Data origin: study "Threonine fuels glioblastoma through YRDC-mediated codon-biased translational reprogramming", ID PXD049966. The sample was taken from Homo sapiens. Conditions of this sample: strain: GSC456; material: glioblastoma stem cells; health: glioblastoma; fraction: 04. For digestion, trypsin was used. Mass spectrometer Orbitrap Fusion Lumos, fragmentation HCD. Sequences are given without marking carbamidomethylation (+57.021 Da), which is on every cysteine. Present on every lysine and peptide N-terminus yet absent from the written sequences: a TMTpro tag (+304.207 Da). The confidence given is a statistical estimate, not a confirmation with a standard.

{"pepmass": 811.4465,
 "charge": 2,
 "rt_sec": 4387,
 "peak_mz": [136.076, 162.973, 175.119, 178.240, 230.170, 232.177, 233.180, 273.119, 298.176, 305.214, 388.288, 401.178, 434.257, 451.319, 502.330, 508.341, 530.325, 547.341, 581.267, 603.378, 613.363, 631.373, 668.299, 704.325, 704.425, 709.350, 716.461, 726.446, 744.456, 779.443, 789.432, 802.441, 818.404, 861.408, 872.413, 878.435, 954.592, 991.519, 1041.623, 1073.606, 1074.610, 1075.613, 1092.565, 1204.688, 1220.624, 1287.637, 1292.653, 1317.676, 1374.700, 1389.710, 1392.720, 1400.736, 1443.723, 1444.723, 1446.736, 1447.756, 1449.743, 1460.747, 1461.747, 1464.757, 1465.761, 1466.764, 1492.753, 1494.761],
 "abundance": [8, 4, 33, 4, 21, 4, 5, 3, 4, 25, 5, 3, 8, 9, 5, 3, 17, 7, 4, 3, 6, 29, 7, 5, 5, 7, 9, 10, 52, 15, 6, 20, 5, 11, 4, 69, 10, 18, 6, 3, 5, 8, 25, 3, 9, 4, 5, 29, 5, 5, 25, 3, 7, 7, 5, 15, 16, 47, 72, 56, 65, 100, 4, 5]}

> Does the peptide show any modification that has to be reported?
Modifications to report: none.

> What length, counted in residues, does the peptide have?
11 residues in total.

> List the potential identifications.
PQTLPLSYQDR [0.99]

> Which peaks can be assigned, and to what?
{"175.119": "y1 +R", "581.267": "y4 +YQD", "668.299": "y5 +S", "878.435": "y7 +PL", "991.519": "y8 +L", "1092.565": "y9 +T", "1220.624": "y10 +Q", "530.325": "b2 +PQ", "631.373": "b3 +T", "744.456": "b4 +L", "954.592": "b6 +PL", "1041.623": "b7 +S", "1204.688": "b8 +Y", "273.119": "y2-NH3", "401.178": "y3-NH3", "861.408": "y7-NH3", "613.363": "b3-H2O", "726.446": "b4-H2O", "502.330": "a2", "603.378": "a3", "716.461": "a4", "802.441": "prec-H2O++", "298.176": "internal-PLS", "704.325": "internal-PLSYQD", "136.076": "imm Y", "305.214": "cleaved tag"}

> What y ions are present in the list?
y1, y4, y5, y7, y8, y9 and y10.

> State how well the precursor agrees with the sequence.
Since the calculated m/z is 811.4471, the error works out to -0.7 ppm.